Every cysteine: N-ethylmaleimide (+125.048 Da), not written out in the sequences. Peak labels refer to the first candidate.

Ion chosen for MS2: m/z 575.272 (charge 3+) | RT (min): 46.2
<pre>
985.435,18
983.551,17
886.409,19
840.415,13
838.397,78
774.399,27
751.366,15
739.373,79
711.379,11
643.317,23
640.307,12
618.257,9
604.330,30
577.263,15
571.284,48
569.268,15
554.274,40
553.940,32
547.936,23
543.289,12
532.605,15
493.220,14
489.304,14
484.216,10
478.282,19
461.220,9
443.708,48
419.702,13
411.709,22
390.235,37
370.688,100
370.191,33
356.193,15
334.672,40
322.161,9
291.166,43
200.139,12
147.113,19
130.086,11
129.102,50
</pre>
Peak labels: a2 (129.102); y1-17 (130.086); y1 (147.113); y3 (291.166); b6^2+ (334.672); b7^2+ (370.191); y4 (390.235); y8^2+ (419.702); b8^2+ (443.708); y9-64^2+ (461.220); y9-18^2+ (484.216); y5 (489.304); y9^2+ (493.220); a5 (543.289); parent-64^3+ (553.940); parent-64^3+ M+1 (554.274); parent-18^3+ (569.268); b5 (571.284); y11^2+ (577.263); y6 (604.330); b11^2+ (618.257); a7 (711.379); b7 (739.373); y7 (751.366); y8-64 (774.399); y8 (838.397); b8 (886.409); y9 (985.435)
Best hit: VGREEPAM[Oxidation]SM[Oxidation]DVVGSK (confident)
Mods: oxidation on M8 and oxidation on M10; Explained intensity: 74%; Backbone bonds with an ion: 10 of 15; Protein: Coatomer subunit beta' (beta'COP, O62621); Location: 299-314; Measured neutral mass: 1722.794 Da

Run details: Organism of origin: Drosophila melanogaster. The sample: strain: S2R+; material: cells; genotype: control knockdown (lacZ dsRNA). Proteins were cut into peptides with trypsin. How were the spectra acquired? On Q Exactive Plus, using HCD.